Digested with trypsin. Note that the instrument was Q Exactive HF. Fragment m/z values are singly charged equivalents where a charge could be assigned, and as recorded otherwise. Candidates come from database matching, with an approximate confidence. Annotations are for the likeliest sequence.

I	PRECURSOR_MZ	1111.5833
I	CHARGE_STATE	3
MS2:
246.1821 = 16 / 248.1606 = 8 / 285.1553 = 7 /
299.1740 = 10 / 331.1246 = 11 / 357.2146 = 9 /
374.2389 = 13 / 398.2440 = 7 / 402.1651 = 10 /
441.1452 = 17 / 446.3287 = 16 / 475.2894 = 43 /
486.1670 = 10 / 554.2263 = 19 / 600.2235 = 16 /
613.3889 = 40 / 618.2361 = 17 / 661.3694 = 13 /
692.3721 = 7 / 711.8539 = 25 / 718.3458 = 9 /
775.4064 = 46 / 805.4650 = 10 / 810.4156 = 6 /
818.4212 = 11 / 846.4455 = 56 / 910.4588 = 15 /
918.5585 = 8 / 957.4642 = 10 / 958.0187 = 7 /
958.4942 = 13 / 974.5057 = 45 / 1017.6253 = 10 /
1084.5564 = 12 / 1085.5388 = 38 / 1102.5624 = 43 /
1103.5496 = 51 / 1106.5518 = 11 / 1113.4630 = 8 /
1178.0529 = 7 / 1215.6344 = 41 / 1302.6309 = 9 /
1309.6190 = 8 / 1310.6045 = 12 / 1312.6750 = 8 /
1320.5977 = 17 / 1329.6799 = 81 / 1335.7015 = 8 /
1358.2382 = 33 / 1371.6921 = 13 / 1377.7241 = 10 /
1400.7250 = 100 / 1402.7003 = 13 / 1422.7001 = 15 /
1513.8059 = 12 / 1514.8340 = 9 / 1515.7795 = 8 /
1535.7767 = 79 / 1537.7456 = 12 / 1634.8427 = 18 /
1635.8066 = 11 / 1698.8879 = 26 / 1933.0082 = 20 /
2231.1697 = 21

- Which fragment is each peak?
  y2 (246.18), y3 (374.24), y4 (475.29), y5 (661.37), y6 (775.41), y7 (846.45), y8 (974.51), y9 (1102.56), y10 (1215.63), y11 (1329.68), y12 (1400.73), y13 (1513.81), y15 (1698.89), y24(2+) (1358.24), b5 (402.17), b7 (618.24), b13 (1309.62), b14 (1422.70), b14(2+) (711.85), b15 (1535.78), b16 (1634.84), b18(2+) (910.46), b19 (1933.01), b22 (2231.17), y3-17 (357.21), y8-17 (957.46), y9-18 (1084.56), y9-17 (1085.54), y11-17 (1312.68), b7-18 (600.22), b19-17(2+) (958.49), int. VGQ (285.16), int. SAGD (331.12)

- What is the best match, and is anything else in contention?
  ASAGDSEPQNRPVLIVGQLANLQQANWTQVK (99%)

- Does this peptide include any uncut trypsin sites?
  None were missed.

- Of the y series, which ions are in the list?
  y2, y3, y4, y5, y6, y7, y8, y9, y10, y11, y12, y13, y15 and y24.

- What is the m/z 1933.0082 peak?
  m/z 1933.0082 is due to b19, that is, the first 19 residues (ASAGDSEPQNRPVLIVGQL), charge 1+.